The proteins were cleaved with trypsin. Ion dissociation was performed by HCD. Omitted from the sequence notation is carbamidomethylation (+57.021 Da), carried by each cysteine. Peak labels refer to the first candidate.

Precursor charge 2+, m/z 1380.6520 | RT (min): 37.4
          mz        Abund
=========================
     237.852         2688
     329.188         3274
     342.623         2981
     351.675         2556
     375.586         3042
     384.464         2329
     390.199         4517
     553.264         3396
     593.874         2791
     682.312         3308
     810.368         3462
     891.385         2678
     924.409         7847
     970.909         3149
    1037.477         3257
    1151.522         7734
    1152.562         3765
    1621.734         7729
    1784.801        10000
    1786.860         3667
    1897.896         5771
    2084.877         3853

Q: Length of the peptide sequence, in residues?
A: The peptide has 22 residues.

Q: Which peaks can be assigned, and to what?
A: b3 = 329.188 | y3 = 390.199 | y4 = 553.264 | y5 = 682.312 | y6 = 810.368 | y7 = 924.409 | y8 = 1037.477 | y9 = 1151.522 | y13 = 1621.734 | y14 = 1784.801 | y15 = 1897.896

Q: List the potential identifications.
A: INTSFNWLYDQNINLNQEYNEK 0.99

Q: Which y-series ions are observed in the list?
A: y3, y4, y5, y6, y7, y8, y9, y13, y14 and y15.

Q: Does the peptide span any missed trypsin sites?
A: It has none.